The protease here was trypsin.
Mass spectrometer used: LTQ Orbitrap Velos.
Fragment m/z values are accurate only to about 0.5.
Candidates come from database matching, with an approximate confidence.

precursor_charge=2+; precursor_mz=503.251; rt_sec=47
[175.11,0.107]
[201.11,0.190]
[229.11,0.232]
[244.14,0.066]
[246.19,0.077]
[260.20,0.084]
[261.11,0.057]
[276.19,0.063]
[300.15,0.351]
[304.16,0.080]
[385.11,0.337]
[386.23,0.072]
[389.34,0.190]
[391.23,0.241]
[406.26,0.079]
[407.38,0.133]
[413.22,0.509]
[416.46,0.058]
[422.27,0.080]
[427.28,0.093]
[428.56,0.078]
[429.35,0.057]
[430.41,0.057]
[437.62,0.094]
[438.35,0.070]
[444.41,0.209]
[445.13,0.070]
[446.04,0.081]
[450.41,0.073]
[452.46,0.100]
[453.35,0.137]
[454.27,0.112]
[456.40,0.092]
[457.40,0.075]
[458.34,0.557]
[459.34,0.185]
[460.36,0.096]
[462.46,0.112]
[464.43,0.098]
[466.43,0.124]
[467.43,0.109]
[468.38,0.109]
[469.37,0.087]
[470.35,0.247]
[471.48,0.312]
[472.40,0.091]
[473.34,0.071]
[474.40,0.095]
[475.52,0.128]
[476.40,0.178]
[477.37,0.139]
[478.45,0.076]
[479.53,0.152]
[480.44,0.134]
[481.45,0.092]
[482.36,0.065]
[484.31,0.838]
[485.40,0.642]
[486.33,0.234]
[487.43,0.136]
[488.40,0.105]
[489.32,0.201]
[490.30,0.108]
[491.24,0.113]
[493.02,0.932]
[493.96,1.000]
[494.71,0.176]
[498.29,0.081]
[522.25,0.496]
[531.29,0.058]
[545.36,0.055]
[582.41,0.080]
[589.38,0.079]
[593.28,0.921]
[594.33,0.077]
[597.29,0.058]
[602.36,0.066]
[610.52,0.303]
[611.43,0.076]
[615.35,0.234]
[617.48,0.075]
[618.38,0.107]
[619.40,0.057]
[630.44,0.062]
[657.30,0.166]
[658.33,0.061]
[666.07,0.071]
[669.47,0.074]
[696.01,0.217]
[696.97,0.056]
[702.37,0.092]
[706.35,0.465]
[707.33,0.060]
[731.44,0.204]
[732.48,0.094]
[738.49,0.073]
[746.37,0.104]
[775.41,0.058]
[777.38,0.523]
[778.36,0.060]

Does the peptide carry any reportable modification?
No, nothing to report.

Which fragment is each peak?
175.11 is y1+ +R, 304.16 is y2+ +E, 391.23 is y3+ +S, 522.25 is y4+ +M, 593.28 is y5+ +A, 706.35 is y6+ +L, 777.38 is y7+ +A, 389.34 is y7++, 229.11 is b2+ +DL, 300.15 is b3+ +A, 413.22 is b4+ +L, 484.31 is b5+ +A, 615.35 is b6+ +M, 702.37 is b7+ +S, 597.29 is b6-H2O+, 201.11 is a2+, 493.96 is prec-H2O++, 594.33 is y5+ M+1, 707.33 is y6+ M+1, 778.36 is y7+ M+1

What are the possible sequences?
  DLALAMSER (99%)

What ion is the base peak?
m/z 493.96: prec-H2O++, the whole peptide after loss of water.

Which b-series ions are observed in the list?
b2, b3, b4, b5, b6 and b7.

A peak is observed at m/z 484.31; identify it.
At m/z 484.31 the ion is b5+, which denotes the first 5 residues (DLALA), charge 1+.

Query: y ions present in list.
y1, y2, y3, y4, y5, y6 and y7.